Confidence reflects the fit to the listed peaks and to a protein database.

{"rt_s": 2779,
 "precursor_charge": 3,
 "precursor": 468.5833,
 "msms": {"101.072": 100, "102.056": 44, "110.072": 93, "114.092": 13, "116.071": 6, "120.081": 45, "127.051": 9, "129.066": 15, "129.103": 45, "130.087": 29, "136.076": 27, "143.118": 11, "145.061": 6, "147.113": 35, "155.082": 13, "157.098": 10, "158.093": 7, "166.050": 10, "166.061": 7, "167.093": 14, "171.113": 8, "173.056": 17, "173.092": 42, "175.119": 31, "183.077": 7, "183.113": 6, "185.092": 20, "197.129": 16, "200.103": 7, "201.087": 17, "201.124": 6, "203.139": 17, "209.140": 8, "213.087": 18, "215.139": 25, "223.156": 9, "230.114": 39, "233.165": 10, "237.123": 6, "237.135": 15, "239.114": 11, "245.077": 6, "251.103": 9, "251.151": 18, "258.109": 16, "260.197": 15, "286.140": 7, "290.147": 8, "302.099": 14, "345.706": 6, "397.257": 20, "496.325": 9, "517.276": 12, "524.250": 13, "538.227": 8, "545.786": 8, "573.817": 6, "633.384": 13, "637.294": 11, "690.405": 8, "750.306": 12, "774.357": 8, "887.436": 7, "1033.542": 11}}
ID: AEIGDEVH(+57.02)VHLK
Chance of being right: 0.40
Not ruled out: (+57.02)-AEIGDEVHVHLK (prob. 0.25)
Measured neutral mass: 1402.728 Da
Marked peaks (first sequence): y1 at 147.11 | y2 at 260.20 | y3 at 397.26 | y4 at 496.33 | y5 at 690.41 | y5²⁺ at 345.71 | y8 at 1033.54 | y8²⁺ at 517.28 | y9²⁺ at 545.79 | b2 at 201.09 | y1-H2O at 129.10 | y1-NH3 at 130.09 | b2-H2O at 183.08 | a2 at 173.09 | internal-IGD at 286.14 | internal-GDE at 302.10 | internal-DEVH(+57.02) at 538.23 | immonium E at 102.06 | immonium H at 110.07

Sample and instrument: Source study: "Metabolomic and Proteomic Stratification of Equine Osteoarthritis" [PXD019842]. Organism of origin: Equus caballus. Conditions of this sample: material: synovial fluid; extract: ProteoMiner depleted. The proteins underwent trypsin digestion. The data come from Q Exactive.